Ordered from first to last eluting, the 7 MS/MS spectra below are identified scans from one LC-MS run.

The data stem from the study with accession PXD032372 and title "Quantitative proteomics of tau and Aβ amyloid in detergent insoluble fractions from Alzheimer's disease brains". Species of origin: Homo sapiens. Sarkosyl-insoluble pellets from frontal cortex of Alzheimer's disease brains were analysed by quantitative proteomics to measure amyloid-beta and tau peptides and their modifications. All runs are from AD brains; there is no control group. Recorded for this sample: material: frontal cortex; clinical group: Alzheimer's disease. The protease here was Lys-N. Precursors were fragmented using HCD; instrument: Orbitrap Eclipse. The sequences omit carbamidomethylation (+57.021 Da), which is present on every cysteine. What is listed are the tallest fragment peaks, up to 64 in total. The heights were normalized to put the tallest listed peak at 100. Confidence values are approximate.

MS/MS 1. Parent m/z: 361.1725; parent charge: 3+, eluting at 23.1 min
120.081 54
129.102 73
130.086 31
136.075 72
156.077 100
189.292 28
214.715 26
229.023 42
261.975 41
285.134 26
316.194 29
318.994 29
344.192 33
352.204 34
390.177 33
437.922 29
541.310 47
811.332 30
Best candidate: KASGANYSFH
Confidence in the match: 90%
Calculated mass: 1080.4989 Da | Intensity explained: 42% | Source protein: Drebrin-like protein (DBNL, Q9UJU6) | Protein positions: 134-143 | Observed mass: 1080.496 Da
Fragment matches: F immonium at 120.081, Y immonium at 136.075, y1 at 156.077, y2-H2O at 285.134, b4 at 344.192, y3 at 390.177

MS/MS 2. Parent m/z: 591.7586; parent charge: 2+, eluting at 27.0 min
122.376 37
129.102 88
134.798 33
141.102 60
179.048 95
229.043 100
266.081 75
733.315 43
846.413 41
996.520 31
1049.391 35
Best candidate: KAEM(+15.99)DAAIASC
Confidence in the match: 90%
Calculated mass: 1181.5057 Da | Intensity explained: 40% | Source protein: Methylmalonate-semialdehyde/malonate-semialdehyde dehydrogenase [acylating], mitochondrial (ALDH6A1, Q02252) | Protein positions: 76-86 | Observed mass: 1181.503 Da
Fragment matches: y1 at 179.048, y2 at 266.081, b7 at 733.315, b8 at 846.413

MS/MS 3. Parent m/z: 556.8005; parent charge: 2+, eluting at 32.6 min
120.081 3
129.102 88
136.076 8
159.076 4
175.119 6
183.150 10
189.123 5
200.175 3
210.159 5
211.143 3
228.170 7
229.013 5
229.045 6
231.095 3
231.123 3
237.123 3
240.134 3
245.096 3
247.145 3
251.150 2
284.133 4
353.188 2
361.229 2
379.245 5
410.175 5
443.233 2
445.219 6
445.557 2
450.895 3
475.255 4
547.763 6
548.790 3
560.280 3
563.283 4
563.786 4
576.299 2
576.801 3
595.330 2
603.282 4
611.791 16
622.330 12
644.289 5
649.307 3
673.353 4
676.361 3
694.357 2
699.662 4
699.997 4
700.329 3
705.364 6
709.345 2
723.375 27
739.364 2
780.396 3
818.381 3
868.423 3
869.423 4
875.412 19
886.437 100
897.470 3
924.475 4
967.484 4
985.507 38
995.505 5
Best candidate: KSPPGQVTEAV
Confidence in the match: 90%
Calculated mass: 1111.5873 Da | Intensity explained: 5% | Source protein: Aldo-keto reductase family 1 member B1 (AKR1B1, P15121) | Protein positions: 22-32 | Observed mass: 1111.586 Da
Fragment matches: y2 at 189.123, b6 at 595.330, y9 at 897.470, b9 at 924.475, y10-NH3 at 967.484, b10 at 995.505

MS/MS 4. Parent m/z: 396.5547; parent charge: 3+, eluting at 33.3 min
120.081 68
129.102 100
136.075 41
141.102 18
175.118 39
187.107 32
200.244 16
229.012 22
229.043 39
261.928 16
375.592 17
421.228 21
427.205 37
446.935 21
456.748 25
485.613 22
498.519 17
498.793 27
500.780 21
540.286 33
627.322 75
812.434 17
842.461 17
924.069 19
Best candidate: KFATLSLHDR
Confidence in the match: 99%
Calculated mass: 1186.6459 Da | Intensity explained: 39% | Source protein: WD repeat-containing protein 20 (WDR20, Q8TBZ3) | Protein positions: 460-469 | Observed mass: 1186.642 Da
Fragment matches: F immonium at 120.081, y1 at 175.118, y7^2+ at 421.228, y3 at 427.205, y8^2+ at 456.748, y4 at 540.286, y5 at 627.322

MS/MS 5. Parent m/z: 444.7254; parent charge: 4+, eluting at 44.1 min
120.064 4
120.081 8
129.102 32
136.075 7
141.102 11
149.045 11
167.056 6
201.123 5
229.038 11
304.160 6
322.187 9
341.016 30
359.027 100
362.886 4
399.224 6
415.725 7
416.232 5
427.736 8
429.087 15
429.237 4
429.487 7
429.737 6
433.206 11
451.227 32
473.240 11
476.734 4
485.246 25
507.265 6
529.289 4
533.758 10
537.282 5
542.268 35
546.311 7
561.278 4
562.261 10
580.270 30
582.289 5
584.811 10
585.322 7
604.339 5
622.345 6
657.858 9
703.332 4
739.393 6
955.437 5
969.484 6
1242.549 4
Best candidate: KFRNPPGGDNLEERF
Confidence in the match: 99%
Calculated mass: 1774.8751 Da | Intensity explained: 34% | Source protein: Cell cycle control protein 50A (TMEM30A, Q9NV96) | Protein positions: 213-227 | Observed mass: 1774.872 Da
Fragment matches: F immonium at 120.081, y2 at 322.187, b7^2+ at 399.224, b8^2+ at 427.736, y3 at 451.227, b9-NH3^2+ at 476.734, b9^2+ at 485.246, b4-NH3 at 529.289, b10-NH3^2+ at 533.758, b10^2+ at 542.268, b4 at 546.311, y4-H2O at 562.261, y4 at 580.270, b9 at 969.484

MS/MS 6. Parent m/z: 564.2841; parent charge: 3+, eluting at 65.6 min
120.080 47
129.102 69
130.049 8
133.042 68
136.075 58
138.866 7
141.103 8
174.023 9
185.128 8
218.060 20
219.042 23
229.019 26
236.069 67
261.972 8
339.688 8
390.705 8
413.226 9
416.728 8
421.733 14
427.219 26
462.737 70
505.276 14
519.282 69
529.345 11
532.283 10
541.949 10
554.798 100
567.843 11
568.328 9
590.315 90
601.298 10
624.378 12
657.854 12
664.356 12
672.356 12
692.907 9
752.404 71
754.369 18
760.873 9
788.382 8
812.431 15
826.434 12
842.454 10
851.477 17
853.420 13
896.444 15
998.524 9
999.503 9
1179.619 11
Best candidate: KGVTACHVALAAYLCG
Confidence in the match: 90%
Calculated mass: 1689.8331 Da | Intensity explained: 53% | Source protein: Thiosulfate sulfurtransferase (TST, Q16762) | Protein positions: 250-265 | Observed mass: 1689.830 Da
Fragment matches: C(cam) immonium at 133.042, Y immonium at 136.075, int(AL) at 185.128, y2-H2O at 218.060, y2 at 236.069, b8^2+ at 427.219, b9^2+ at 462.737, b10^2+ at 519.282, b11^2+ at 554.798, b12^2+ at 590.315, b7 at 754.369, b8 at 853.420, b12 at 1179.619

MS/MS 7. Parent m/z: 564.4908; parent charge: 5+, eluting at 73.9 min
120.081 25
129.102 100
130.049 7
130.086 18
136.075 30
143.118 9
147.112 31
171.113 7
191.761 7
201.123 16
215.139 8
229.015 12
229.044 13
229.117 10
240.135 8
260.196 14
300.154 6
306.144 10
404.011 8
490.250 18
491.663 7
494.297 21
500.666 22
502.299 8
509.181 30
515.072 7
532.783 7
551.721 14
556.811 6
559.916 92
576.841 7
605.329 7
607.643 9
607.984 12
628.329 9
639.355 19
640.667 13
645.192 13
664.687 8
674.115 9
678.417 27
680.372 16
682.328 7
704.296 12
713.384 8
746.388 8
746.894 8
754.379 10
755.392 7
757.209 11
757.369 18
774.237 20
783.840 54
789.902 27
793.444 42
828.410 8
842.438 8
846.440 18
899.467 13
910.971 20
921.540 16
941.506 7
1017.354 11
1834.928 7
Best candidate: KEIEQEAAVELSQLRDPQHDLDRV
Confidence in the match: 90%
Calculated mass: 2817.4257 Da | Intensity explained: 17% | Source protein: Cytochrome b-c1 complex subunit Rieske, mitochondrial (UQCRFS1, P47985) | Protein positions: 182-205 | Observed mass: 2817.418 Da
Fragment matches: b2-H2O at 240.135, y8^2+ at 490.250, y4 at 502.299, y15^3+ at 607.643, b5 at 628.329, y16^3+ at 640.667, y12^2+ at 746.388, y12^2+ M+1 at 746.894, y6 at 754.379, b6 at 757.369, y13^2+ at 789.902, b7 at 828.410, y14^2+ at 846.440, y15^2+ at 910.971